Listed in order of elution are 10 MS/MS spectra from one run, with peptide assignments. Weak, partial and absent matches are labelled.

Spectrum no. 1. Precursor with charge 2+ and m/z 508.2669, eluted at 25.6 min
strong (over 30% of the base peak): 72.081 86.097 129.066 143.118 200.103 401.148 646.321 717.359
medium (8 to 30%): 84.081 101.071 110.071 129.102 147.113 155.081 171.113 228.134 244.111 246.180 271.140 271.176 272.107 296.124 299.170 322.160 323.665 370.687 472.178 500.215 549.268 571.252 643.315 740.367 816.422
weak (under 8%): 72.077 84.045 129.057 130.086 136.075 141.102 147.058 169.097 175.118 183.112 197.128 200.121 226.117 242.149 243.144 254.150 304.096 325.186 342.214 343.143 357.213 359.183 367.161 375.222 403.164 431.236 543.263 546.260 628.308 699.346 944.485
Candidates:
  AGAVAPC[Propionamide]EVK (probable)
Precursor mass error: +2.4 ppm
Assigned peaks: 72.081 (immonium V) | 84.045 (immonium E-H2O) | 84.081 (immonium K-NH3) | 101.071 (a2) | 129.066 (b2) | 129.102 (y1-H2O) | 130.086 (y1-NH3) | 141.102 (internal AP-CO) | 143.118 (internal AV-CO) | 147.113 (y1) | 169.097 (internal AP) | 171.113 (internal AV) | 200.103 (b3) | 228.134 (internal GAV) | 242.149 (internal AVA) | 244.111 (internal PC[Propionamide]-CO) | 246.180 (y2) | 271.176 (a4) | 272.107 (internal PC[Propionamide]) | 299.170 (b4) | 304.096 (internal C[Propionamide]E) | 323.665 (y5 2+) | 343.143 (internal APC[Propionamide]) | 357.213 (y3-H2O) | 359.183 (y6 2+) | 375.222 (y3) | 401.148 (internal PC[Propionamide]E) | 403.164 (internal C[Propionamide]EV) | 500.215 (internal PC[Propionamide]EV) | 549.268 (y4) | 628.308 (y5-H2O) | 646.321 (y5) | 699.346 (y6-H2O) | 717.359 (y6) | 816.422 (y7) | 944.485 (y9)

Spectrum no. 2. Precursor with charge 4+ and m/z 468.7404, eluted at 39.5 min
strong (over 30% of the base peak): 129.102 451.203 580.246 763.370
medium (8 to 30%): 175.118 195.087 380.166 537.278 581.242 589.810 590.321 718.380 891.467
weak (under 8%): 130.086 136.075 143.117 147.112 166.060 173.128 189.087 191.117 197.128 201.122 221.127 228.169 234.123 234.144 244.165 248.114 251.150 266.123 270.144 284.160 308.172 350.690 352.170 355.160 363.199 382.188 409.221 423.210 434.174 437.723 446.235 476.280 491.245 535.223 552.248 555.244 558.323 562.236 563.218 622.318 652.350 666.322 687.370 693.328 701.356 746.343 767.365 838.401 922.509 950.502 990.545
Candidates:
  HGANAEISTVKPEQYAR picked at isotope +1 (confident)
Assigned peaks: 136.075 (immonium Y) | 173.128 (internal IS-CO) | 175.118 (y1) | 189.087 (internal ST) | 195.087 (b2) | 201.122 (internal IS) | 228.169 (internal VK) | 248.114 (b3-H2O) | 266.123 (b3) | 352.170 (a4) | 355.160 (internal PEQ) | 380.166 (b4) | 382.188 (y6 2+) | 409.221 (y3) | 423.210 (a5) | 434.174 (b5-NH3) | 437.723 (y7-NH3 2+) | 446.235 (y7 2+) | 451.203 (b5) | 537.278 (y4) | 552.248 (a6) | 562.236 (b6-H2O) | 563.218 (b6-NH3) | 580.246 (b6) | 589.810 (y10 2+) | 666.322 (y5) | 693.328 (b7) | 746.343 (y6-NH3) | 763.370 (y6) | 891.467 (y7) | 990.545 (y8)

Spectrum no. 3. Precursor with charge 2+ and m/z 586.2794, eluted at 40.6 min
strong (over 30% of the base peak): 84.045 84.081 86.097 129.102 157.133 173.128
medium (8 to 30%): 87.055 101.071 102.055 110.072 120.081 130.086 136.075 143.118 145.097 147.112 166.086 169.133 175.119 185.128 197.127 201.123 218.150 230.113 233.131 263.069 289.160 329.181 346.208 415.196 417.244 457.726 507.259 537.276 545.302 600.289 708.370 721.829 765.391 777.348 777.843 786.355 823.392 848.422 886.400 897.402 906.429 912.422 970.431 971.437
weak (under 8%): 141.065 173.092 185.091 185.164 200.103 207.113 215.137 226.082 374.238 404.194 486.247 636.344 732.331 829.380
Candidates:
  SLM[Oxidation]DYQAQAK picked at isotope +1 (confident)
Assigned peaks: 84.045 (immonium Q-NH3) | 84.081 (immonium K-NH3) | 86.097 (immonium L/I) | 101.071 (immonium Q) | 129.102 (y1-H2O) | 130.086 (y1-NH3) | 136.075 (immonium Y) | 147.112 (y1) | 173.128 (a2) | 201.123 (b2) | 218.150 (y2) | 329.181 (y3-NH3) | 346.208 (y3) | 417.244 (y4) | 545.302 (y5) | 708.370 (y6) | 823.392 (y7) | 906.429 (y8-CH4SO) | 970.431 (y8) | 971.437 (y8 M+1)

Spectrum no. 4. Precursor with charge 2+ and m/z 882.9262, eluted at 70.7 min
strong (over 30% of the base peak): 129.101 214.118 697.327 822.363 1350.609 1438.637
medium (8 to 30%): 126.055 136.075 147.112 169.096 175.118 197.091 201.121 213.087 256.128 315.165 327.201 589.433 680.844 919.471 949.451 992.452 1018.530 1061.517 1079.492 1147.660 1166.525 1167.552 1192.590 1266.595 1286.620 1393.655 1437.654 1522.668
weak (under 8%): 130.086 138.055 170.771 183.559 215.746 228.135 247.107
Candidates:
  VNISPSSSGLGPDQYDK picked at isotope +1 (confident)
Assigned peaks: 129.101 (y1-H2O) | 130.086 (y1-NH3) | 136.075 (immonium Y) | 147.112 (y1) | 197.091 (b2-NH3) | 201.121 (internal IS) | 213.087 (internal PD) | 214.118 (b2) | 315.165 (internal NIS) | 327.201 (b3) | 822.363 (y7) | 992.452 (y9) | 1079.492 (y10) | 1166.525 (y11) | 1350.609 (y13) | 1437.654 (y14)

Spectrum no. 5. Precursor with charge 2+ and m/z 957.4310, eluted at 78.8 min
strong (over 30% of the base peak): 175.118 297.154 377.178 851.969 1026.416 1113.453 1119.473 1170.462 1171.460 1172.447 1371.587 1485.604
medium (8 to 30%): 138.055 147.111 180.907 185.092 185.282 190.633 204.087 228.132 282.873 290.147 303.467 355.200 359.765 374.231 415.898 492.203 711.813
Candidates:
  INSLDSLGSSC[Carbamidomethyl]SSIDSDR picked at isotope +1 (confident)
Assigned peaks: 175.118 (y1) | 228.132 (b2) | 290.147 (y2) | 297.154 (b3-H2O) | 377.178 (y3) | 492.203 (y4) | 1026.416 (y9) | 1113.453 (y10) | 1170.462 (y11) | 1171.460 (y11 M+1) | 1485.604 (y14)

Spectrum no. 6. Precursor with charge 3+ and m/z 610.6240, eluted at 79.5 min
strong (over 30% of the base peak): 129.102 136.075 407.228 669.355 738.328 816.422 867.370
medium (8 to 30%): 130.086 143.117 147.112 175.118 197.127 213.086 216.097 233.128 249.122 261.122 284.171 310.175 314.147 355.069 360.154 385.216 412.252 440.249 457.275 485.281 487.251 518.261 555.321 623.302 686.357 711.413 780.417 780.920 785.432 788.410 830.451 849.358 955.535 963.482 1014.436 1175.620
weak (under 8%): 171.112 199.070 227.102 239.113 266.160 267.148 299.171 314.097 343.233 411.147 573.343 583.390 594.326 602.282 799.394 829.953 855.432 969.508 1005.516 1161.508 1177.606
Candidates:
  KITNPDFFEDSEPYK (likely)
Assigned peaks: 129.102 (y1-H2O) | 130.086 (y1-NH3) | 136.075 (immonium Y) | 147.112 (y1) | 213.086 (internal PD) | 216.097 (internal TN) | 227.102 (internal EP) | 233.128 (internal PY-CO) | 261.122 (internal PY) | 310.175 (y2) | 343.233 (b3) | 360.154 (internal PDF) | 407.228 (y3) | 440.249 (b4-NH3) | 457.275 (b4) | 518.261 (y4-H2O) | 623.302 (y5) | 669.355 (b6) | 738.328 (y6) | 799.394 (b7-NH3) | 816.422 (b7) | 849.358 (y7-H2O) | 867.370 (y7) | 963.482 (b8) | 1014.436 (y8) | 1161.508 (y9)

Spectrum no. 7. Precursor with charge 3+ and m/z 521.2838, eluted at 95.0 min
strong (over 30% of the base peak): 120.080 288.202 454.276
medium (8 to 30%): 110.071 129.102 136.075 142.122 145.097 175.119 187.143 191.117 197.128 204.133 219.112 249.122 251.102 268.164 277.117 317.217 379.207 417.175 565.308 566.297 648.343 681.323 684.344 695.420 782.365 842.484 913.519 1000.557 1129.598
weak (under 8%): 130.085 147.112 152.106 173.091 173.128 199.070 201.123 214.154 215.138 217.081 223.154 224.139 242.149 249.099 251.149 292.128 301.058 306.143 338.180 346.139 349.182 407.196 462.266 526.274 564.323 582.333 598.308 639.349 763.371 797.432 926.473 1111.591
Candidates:
  ITAFESAFLQH[Carbamidomethyl]IK (possible)
  ITAFESAFLQHIK[Carbamidomethyl] (unlikely)
Same sequence; the site is what is uncertain.
Assigned peaks (best match): 110.071 (immonium H) | 120.080 (immonium F) | 129.102 (y1-H2O) | 130.085 (y1-NH3) | 145.097 (internal TA-CO) | 147.112 (y1) | 173.091 (internal TA) | 187.143 (a2) | 191.117 (internal AF-CO) | 197.128 (b2-H2O) | 199.070 (internal ES-H2O) | 214.154 (internal LQ-CO) | 215.138 (b2) | 217.081 (internal ES) | 219.112 (internal AF) | 242.149 (internal LQ) | 249.122 (internal FE-CO) | 268.164 (b3-H2O) | 277.117 (internal FE) | 306.143 (internal SAF) | 454.276 (y3) | 564.323 (y4-H2O) | 565.308 (y9 2+) | 582.333 (y4) | 695.420 (y5) | 842.484 (y6) | 913.519 (y7) | 1000.557 (y8) | 1111.591 (y9-H2O) | 1129.598 (y9)

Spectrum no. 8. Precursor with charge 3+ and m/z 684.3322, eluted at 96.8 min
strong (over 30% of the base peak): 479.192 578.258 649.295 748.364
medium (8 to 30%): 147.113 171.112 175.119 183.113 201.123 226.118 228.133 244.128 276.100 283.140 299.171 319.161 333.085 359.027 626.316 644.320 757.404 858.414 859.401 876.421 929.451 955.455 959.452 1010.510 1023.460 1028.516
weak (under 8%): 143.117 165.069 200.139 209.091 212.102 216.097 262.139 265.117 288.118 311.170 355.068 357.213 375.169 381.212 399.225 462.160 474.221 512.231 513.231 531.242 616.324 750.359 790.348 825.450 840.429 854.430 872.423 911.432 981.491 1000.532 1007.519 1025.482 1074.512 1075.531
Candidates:
  DKTEGLLDGVM[Oxidation]QVAVC[Propionamide]GTQ (likely)
Assigned peaks: 143.117 (internal GL-CO) | 171.112 (internal GL) | 200.139 (internal QV-CO) | 226.118 (b2-H2O) | 228.133 (internal QV) | 244.128 (b2) | 276.100 (internal M[Oxidation]Q) | 288.118 (y3-NH3) | 299.171 (internal QVA) | 375.169 (internal VM[Oxidation]Q) | 399.225 (internal GLLD) | 462.160 (y4-NH3) | 474.221 (b4) | 479.192 (y4) | 513.231 (b5-H2O) | 531.242 (b5) | 578.258 (y5) | 616.324 (a6) | 626.316 (b6-H2O) | 644.320 (b6) | 649.295 (y6) | 748.364 (y7) | 757.404 (b7) | 854.430 (b8-H2O) | 858.414 (y8-H2O) | 859.401 (y8-NH3) | 872.423 (b8) | 876.421 (y8) | 911.432 (b9-H2O) | 929.451 (b9) | 959.452 (y9-CH4SO) | 1000.532 (a10) | 1010.510 (b10-H2O) | 1023.460 (y9) | 1028.516 (b10)

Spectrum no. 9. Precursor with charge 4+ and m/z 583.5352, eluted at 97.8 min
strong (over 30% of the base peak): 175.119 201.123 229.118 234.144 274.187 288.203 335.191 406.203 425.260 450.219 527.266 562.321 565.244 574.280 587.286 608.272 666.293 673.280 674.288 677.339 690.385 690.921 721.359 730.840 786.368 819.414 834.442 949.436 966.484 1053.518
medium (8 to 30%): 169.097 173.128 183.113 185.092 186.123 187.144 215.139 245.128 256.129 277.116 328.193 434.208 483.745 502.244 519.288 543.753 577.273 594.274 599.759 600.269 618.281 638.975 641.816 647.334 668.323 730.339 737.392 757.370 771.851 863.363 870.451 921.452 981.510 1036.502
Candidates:
  LDLM[Oxidation]EMNIATQSFEQHHLR picked at isotope +2 (probable)
Assigned peaks: 175.119 (y1) | 201.123 (a2) | 229.118 (b2) | 288.203 (y2) | 425.260 (y3) | 483.745 (y7 2+) | 527.266 (y8 2+) | 562.321 (y4) | 600.269 (b5-H2O) | 618.281 (b5) | 641.816 (y10 2+) | 668.323 (y11-H2O 2+) | 677.339 (y11 2+) | 690.385 (y5) | 819.414 (y6) | 863.363 (b7) | 966.484 (y7) | 1036.502 (y8-NH3) | 1053.518 (y8)

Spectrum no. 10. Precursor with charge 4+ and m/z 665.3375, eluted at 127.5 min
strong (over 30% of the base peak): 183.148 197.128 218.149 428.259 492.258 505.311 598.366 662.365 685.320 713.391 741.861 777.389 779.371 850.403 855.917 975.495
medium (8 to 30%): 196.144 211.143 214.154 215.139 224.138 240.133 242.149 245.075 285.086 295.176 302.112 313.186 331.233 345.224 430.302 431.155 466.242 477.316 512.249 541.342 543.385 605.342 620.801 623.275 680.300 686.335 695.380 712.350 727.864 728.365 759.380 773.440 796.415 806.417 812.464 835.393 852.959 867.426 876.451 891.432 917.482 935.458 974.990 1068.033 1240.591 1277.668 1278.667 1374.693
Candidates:
  IENHEGVAKFDEILDAVDGIM[Oxidation]VAR picked at isotope +1 (confident)
Assigned peaks: 215.139 (a2) | 345.224 (y3) | 428.259 (y4-CH4SO) | 492.258 (y4) | 541.342 (y5-CH4SO) | 598.366 (y6-CH4SO) | 605.342 (y5) | 620.801 (b11 2+) | 623.275 (b5) | 662.365 (y6) | 680.300 (b6) | 685.320 (b12 2+) | 713.391 (y7-CH4SO) | 741.861 (b13 2+) | 759.380 (y7-H2O) | 777.389 (y7) | 779.371 (b7) | 812.464 (y8-CH4SO) | 850.403 (b8) | 855.917 (b15 2+) | 876.451 (y8) | 891.432 (b16 2+) | 1240.591 (b11)

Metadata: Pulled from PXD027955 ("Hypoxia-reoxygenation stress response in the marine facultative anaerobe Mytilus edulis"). Biological source: Mytilus edulis. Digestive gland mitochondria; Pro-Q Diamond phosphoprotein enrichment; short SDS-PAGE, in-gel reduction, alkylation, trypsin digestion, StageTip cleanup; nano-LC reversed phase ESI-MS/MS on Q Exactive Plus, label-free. Recorded for this sample: material: digestive gland mitochondria; extract: phosphoprotein enrichment; treatment: normoxic control. Proteins were digested with trypsin.